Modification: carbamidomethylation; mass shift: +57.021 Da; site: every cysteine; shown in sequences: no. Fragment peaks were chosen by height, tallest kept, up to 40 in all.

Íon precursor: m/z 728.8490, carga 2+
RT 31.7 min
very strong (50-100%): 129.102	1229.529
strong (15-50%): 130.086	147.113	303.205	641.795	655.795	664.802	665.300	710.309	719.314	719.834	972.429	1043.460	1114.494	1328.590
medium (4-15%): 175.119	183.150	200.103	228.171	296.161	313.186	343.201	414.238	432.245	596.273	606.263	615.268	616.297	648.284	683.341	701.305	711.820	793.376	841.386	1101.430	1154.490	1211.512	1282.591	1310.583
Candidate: KVDAAMCNIEGVK and a sodium ion in place of a proton (+21.982 Da), position not fixed by the fragments (0.90)
Annotated peaks:
* 147.113 = y1
* 303.205 = y3
* 841.386 = y7
* 972.429 = y8
* 1043.460 = y9
* 1114.494 = y10
* 1229.529 = y11
* 615.268 = y11++
* 1328.590 = y12
* 664.802 = y12++
* 228.171 = b2
* 343.201 = b3
* 414.238 = b4
* 1154.490 = b10
* 1211.512 = b11
* 606.263 = b11++
* 1310.583 = b12
* 655.795 = b12++
* 129.102 = y1-H2O
* 130.086 = y1-NH3
* 1282.591 = a12
* 719.834 = parent-H2O++
* 665.300 = y12++ isotope

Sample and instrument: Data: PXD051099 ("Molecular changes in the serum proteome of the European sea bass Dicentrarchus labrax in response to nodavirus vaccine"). The sample comes from Dicentrarchus labrax. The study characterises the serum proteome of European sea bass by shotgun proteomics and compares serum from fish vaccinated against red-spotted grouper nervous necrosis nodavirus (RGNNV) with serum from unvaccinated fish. The sample: material: blood serum. The digestion used trypsin. MS used: Orbitrap Exploris 480.